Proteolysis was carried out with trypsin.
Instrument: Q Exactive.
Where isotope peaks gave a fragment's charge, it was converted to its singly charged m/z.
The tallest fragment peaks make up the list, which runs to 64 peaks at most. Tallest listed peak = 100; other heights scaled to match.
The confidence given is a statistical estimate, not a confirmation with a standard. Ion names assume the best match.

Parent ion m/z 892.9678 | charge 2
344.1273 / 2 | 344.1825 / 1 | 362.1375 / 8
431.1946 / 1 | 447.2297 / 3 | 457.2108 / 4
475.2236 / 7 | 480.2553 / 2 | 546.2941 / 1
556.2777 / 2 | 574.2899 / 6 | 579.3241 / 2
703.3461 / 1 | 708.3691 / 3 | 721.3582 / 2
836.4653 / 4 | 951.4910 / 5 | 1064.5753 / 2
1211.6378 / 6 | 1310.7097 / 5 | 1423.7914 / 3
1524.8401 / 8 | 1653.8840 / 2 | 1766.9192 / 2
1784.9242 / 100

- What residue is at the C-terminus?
  Arginine, written R.

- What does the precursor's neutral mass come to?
  It is 1783.921 Da, since (m/z − 1.00728) × 2 gives that value.

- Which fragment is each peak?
  344.13 (b3-H2O); 344.18 (internal ETI); 362.14 (b3); 447.23 (a4); 457.21 (b4-H2O); 475.22 (b4); 480.26 (y4); 546.29 (a5); 556.28 (b5-H2O); 574.29 (b5); 579.32 (y5); 703.35 (b6-H2O); 708.37 (y6); 721.36 (b6); 836.47 (y7); 951.49 (y8); 1064.58 (y9); 1211.64 (y10); 1310.71 (y11); 1423.79 (y12); 1524.84 (y13); 1653.88 (y14); 1784.92 (parent)

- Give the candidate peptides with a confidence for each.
  METIVFLDKEVFASR, 0.99

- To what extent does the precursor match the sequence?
  The expected m/z is 892.9662, making the error +1.8 ppm.